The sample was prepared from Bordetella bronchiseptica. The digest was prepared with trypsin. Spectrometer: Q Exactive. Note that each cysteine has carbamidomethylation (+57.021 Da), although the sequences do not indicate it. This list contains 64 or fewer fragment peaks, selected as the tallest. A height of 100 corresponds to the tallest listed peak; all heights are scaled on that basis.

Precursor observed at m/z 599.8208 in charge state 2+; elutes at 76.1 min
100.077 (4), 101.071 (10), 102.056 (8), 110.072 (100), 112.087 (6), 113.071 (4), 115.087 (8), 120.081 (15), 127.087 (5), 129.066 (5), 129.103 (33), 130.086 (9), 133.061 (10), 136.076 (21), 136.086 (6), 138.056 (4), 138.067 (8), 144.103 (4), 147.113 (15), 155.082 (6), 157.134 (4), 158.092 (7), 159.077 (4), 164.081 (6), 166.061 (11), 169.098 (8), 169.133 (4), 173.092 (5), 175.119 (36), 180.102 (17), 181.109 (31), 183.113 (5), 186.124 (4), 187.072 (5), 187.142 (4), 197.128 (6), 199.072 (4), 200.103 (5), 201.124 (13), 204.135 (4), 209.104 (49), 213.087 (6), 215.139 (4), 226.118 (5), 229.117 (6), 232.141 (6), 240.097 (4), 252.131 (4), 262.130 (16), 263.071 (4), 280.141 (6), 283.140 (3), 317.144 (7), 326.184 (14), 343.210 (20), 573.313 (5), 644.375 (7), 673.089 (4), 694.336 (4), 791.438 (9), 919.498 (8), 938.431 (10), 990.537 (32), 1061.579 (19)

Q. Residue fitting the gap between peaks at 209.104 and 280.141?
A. It works out to 71.037, which fits alanine (A) (residue mass 71.037).

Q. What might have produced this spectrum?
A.
* HAAQFSLTPAR, 0.99

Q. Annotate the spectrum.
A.
175.12	y1
343.21	y3
644.38	y6
791.44	y7
919.50	y8
990.54	y9
1061.58	y10
209.10	b2
280.14	b3
158.09	y1-NH3
326.18	y3-NH3
262.13	b3-H2O
181.11	a2
169.10	int. PA
183.11	int. SL-H2O
187.14	int. LT-CO
197.13	int. LT-H2O
200.10	int. AQ
201.12	int. SL
215.14	int. LT
101.07	Imm-Q
110.07	Imm-H
112.09	Imm-R-NH3
120.08	Imm-F

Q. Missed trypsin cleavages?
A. There are none.